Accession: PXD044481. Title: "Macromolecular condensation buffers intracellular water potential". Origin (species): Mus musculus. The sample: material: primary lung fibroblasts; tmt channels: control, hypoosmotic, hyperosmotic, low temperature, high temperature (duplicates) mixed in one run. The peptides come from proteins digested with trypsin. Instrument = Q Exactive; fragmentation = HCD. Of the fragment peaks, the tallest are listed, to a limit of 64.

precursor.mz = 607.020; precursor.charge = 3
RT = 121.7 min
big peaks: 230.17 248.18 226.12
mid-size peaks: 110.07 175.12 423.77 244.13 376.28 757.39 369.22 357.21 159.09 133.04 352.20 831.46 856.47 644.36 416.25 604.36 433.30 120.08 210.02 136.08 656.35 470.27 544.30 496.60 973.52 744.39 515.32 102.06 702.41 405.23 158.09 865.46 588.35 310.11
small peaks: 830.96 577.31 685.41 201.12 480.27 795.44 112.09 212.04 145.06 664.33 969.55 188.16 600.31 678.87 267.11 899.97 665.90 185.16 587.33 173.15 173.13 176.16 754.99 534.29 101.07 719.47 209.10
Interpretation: (+229.16)-WVELTDK(+229.16)LNSR
Match probability: 99%
Modified residues: a TMT 6/10/11-plex tag on the N-terminus and a TMT 6/10/11-plex tag on K7
Matched intensity: 29%
Bond coverage: 6 of 10
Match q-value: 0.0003
Protein: Microtubule-actin cross-linking factor 1, isoforms 1/2/3/4 (Macf1, Q9QXZ0)
Order not shown by the fragments: L4-D6, L8-S10
Assignments: 102.06 immonium E, 112.09 immonium R-NH3, 158.09 y1-NH3, 159.09 immonium W, 175.12 y1, 230.17 cleaved tag, 416.25 b1, 423.77 y5++, 515.32 b2, 588.35 y8++, 644.36 b3, 665.90 b7++, 702.41 y10++, 973.52 b6